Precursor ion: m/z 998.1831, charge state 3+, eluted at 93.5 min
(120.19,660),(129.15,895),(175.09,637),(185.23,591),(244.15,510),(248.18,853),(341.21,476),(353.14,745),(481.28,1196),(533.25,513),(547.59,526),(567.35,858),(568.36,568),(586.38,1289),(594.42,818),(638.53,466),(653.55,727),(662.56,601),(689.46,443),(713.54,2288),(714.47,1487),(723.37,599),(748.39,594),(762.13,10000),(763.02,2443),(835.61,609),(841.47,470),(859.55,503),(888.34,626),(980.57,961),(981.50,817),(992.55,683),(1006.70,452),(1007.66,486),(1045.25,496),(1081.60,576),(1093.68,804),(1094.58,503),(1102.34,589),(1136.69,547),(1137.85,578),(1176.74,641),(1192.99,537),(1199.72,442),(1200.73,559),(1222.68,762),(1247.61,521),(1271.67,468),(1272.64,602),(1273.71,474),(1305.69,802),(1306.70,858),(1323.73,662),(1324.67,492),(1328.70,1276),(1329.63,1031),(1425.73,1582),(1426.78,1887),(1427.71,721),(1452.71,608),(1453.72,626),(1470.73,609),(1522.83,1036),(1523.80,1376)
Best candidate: (pyro)-QLQQLEKELETFPPPEDLHDKFVTK
Certainty: almost certain
Monoisotopic mass: 2991.5230 Da | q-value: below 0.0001 | From protein: Protein diaphanous homolog 3 (DIAPH3, Q9NSV4) | Protein's organism: Homo sapiens | Observed mass: 2991.527 Da | Residues whose order the peaks leave open: Q1-Q3, K7-E8, P15-V23, T24-K25
What each peak is:
Imm-F	120.19
y1-H2O	129.15
y2	248.18
b3	353.14
b4	481.28
b5	594.42
b11++	662.56
y12++	713.54
b6	723.37
y13++	762.13
y14++	835.61
b8	980.57
b9	1093.68
b9 M+1	1094.58
b10	1222.68
b11-H2O	1305.69
b11-NH3	1306.70
y11	1328.70
y11 M+1	1329.63
y12	1425.73
b12-NH3	1453.72
b12	1470.73
y13	1522.83

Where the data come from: Sample source (organism): Homo sapiens. Experimental condition: strain: HEK; material: cell lysate; extract: GFP-Trap immunoprecipitation, on-bead trypsin/LysC digest; time: 2 days after transfection. The protease here was trypsin. Fragmentation was carried out by HCD, with Orbitrap Fusion as the instrument. Fragment tolerance: 0.5 m/z.